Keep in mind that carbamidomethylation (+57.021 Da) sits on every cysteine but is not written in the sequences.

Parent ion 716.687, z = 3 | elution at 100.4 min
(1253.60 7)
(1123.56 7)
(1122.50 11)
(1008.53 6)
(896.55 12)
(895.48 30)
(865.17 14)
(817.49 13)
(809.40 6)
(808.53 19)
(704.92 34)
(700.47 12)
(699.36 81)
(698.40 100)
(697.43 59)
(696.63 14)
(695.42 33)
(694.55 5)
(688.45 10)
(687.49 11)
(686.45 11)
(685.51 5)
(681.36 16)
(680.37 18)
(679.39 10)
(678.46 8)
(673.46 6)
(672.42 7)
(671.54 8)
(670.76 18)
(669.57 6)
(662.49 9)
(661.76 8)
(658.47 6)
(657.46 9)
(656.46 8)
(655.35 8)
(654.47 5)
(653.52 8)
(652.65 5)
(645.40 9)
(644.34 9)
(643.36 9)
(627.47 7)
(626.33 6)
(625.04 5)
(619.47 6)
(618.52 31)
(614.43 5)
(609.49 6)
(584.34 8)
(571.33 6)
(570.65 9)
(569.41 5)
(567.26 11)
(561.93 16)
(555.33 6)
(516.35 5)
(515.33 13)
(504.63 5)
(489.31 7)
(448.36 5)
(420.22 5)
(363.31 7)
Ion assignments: 363.31 is y(3), 420.22 is y(4), 567.26 is y(5), 695.42 is y(6), 808.53 is y(7), 895.48 is y(8), 448.36 is y(8)++, 1008.53 is y(9), 555.33 is y(10)++, 817.49 is y(15)++, 515.33 is b(5), 1253.60 is b(12), 627.47 is b(12)++, 670.76 is b(13)++, 865.17 is b(16)++, 561.93 is b(11)-H2O++, 618.52 is b(12)-H2O++, 697.43 is a(7), 516.35 is b(5) iso1, 809.40 is y(7) iso1, 896.55 is y(8) iso1
Call: LGTDQPLDQATISLQM(+15.99)GTN(+0.98)K - 95%
Modified residues: oxidation on M16 and deamidation on N19
Molecular formula: C89H150N24O35S
Explained intensity: 38%
Bonds covered: 9 of 19
Protein: Calponin-1 (CNN1, P51911)
Position in protein: 193-212
Species: Homo sapiens

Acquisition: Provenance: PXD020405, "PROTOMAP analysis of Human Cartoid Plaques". The analysed material came from Homo sapiens. Recorded for this sample: material: carotid atherosclerotic plaque tissue; clinical group: carotid atherosclerosis; method: SDS-PAGE in-gel tryptic digest, label-free LC-MS/MS; fraction: gel band 16. The proteins underwent trypsin digestion. Fragmented by CID. Low-resolution MS/MS; allow 0.5 m/z on fragment masses.